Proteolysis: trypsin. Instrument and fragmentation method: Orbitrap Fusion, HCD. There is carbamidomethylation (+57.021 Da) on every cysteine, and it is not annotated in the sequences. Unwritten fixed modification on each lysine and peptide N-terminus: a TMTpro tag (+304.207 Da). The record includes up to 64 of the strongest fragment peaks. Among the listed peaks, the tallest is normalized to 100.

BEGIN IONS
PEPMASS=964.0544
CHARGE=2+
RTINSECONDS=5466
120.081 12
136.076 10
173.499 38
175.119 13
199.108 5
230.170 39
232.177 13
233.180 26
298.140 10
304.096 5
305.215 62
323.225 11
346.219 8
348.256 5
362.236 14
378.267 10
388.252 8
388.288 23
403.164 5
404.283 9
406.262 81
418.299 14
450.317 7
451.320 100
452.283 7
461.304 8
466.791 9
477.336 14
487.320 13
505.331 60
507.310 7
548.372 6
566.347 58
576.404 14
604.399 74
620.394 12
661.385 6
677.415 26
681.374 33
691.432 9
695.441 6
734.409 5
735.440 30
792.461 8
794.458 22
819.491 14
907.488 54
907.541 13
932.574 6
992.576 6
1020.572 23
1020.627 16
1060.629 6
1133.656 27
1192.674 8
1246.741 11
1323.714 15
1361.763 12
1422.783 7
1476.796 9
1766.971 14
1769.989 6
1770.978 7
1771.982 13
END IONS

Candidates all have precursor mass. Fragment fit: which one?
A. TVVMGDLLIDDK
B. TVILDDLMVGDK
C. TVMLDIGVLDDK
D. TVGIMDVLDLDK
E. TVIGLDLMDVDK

It's A: TVVMGDLLIDDK.

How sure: 0.99
Ion assignments: 304.096 is internal MGD; 305.215 is cleaved tag; 378.267 is a1; 403.164 is internal VMGD; 406.262 is b1; 451.320 is y1; 477.336 is a2; 487.320 is b2-H2O; 505.331 is b2; 566.347 is y2; 576.404 is a3; 604.399 is b3; 681.374 is y3; 735.440 is b4; 792.461 is b5; 794.458 is y4; 907.488 is b6; 907.541 is y5; 992.576 is a7; 1020.572 is b7; 1020.627 is y6; 1133.656 is b8; 1192.674 is y8; 1246.741 is b9; 1323.714 is y9; 1361.763 is b10; 1422.783 is y10; 1476.796 is b11